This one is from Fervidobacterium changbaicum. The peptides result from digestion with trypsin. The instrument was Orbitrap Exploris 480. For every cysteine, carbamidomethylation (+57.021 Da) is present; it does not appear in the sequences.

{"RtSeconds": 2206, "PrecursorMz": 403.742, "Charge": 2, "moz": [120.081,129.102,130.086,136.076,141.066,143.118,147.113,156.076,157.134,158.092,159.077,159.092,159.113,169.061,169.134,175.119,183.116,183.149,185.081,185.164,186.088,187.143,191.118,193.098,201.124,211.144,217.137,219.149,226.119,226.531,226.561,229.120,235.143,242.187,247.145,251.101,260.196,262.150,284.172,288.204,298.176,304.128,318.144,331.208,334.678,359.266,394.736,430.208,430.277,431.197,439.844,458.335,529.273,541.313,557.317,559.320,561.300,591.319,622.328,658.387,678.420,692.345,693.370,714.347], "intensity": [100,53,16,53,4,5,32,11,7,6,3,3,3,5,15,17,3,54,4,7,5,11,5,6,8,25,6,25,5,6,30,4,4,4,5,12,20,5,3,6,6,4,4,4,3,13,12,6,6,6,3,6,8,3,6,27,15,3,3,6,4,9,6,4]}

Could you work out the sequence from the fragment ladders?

The neutral mass of the precursor (m/z 403.742, 2+) is 805.469 Da.

The y ladder begins at 19.018 (water plus a proton) and is read from the C-terminus:
y1 147.113: +128.095 = K
y2 260.196: +113.083 = L/I
y3 359.266: +99.070 = V
y4 458.335: +99.069 = V
y6 678.420: +220.085 = a gap that fits G + Y (order open)
The last y ion falls 128.06 short of MH+, which corresponds to Q

Sequence with mass gaps: Q[220.085]VVLK. Leu and Ile weigh the same, so both are written L.

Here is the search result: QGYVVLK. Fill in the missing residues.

220.085: GY, 220.085 by calculation
Whole peptide: calculated 805.470 Da, measured 805.469.

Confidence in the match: 98%
Annotated peaks: {"136.08": "Y immonium", "129.10": "y1-H2O+", "147.11": "y1+", "260.20": "y2+", "130.09": "y1-NH3+", "359.27": "y3+", "394.74": "precursor-H2O++", "529.27": "b5-H2O+", "458.34": "y4+", "158.09": "a2+", "430.21": "b4-H2O+", "431.20": "b4-NH3+", "186.09": "b2+", "169.06": "b2-NH3+", "242.19": "y2-H2O+", "678.42": "y6+"}